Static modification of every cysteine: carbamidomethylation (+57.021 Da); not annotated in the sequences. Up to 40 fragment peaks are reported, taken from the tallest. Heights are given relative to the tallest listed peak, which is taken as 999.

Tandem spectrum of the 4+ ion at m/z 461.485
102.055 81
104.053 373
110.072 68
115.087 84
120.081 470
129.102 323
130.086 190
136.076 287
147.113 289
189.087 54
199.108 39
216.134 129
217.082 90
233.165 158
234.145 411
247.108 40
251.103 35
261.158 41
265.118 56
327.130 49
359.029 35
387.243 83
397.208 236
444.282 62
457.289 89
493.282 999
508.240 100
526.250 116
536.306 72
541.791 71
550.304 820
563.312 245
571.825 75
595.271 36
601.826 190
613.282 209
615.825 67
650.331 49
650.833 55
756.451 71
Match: FLRSIRPDNMSEYSK 99%
Molecular formula: C80H127N23O25S
Explained intensity: 85%
Bonds covered: 9 of 14
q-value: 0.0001
Measured neutral mass: 1841.911 Da
Order not fixed by the main ion series: F1-L2, R3-R6, P7-D8
Explained peaks:
102.055 81 E immonium
104.053 373 M immonium
110.072 68 n/a
115.087 84 n/a
120.081 470 F immonium
129.102 323 y1-H2O+
130.086 190 y1-NH3+
136.076 287 Y immonium
147.113 289 y1+
189.087 54 int. SE-CO
199.108 39 y3++
216.134 129 y2-H2O+
217.082 90 int. SE
233.165 158 a2+
234.145 411 y2+
247.108 40 n/a
251.103 35 int. YS
261.158 41 b2+
265.118 56 n/a
327.130 49 int. PDN
359.029 35 n/a
387.243 83 b6++
397.208 236 y3+
444.282 62 n/a
457.289 89 n/a
493.282 999 b8++
508.240 100 y4-H2O+
526.250 116 y4+
536.306 72 n/a
541.791 71 b9-NH3++
550.304 820 b9++
563.312 245 n/a
571.825 75 n/a
595.271 36 y5-H2O+
601.826 190 n/a
613.282 209 y5+
615.825 67 b10++
650.331 49 b11-H2O++
650.833 55 b11-H2O++ iso1
756.451 71 b6-NH3+

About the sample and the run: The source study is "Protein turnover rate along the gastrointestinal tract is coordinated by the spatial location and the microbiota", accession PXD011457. Species sampled: Mus musculus. Sample conditions: fraction: SAX fraction pH 3. The protease here was trypsin. Note that fragmentation was by HCD.